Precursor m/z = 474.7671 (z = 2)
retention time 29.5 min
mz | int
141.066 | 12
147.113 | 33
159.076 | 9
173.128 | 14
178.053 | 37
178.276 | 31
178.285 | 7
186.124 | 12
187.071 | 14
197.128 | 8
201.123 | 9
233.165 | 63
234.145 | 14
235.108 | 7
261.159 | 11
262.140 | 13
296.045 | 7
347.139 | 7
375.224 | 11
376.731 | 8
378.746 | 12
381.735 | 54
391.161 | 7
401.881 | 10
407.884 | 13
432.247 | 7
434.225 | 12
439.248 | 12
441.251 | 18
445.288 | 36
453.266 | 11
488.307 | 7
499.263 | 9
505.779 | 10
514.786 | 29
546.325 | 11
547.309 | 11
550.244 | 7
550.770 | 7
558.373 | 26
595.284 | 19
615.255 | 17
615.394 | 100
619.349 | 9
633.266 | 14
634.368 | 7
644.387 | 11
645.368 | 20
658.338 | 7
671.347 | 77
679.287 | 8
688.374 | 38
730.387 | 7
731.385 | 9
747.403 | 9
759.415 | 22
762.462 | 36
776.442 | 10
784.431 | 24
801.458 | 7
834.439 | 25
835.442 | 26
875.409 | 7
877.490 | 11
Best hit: ADFGLARAK (99%)
Chemical formula: C42H69N13O12
Cleavages seen: 7 of 8
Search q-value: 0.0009
Measured neutral mass: 947.520 Da
Termini: one end was not made by the enzyme
Residues whose order the peaks leave open: A6-R7
Peak assignments: 147.11 y1 | 159.08 a2 | 187.07 b2 | 201.12 y2-NH3 | 381.74 y7 2+ | 391.16 b4 | 439.25 y8 2+ | 445.29 y4 | 558.37 y5 | 615.39 y6 | 731.39 b7 | 762.46 y7 | 877.49 y8

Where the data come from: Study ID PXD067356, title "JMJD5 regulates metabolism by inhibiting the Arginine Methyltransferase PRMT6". Species listed for the study: Homo sapiens and Mus musculus. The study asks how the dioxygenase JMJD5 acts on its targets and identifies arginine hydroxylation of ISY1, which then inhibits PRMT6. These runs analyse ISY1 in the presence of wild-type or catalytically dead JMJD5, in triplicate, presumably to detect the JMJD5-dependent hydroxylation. Protein cleavage by trypsin. Run on Orbitrap Fusion Lumos, fragmented with HCD.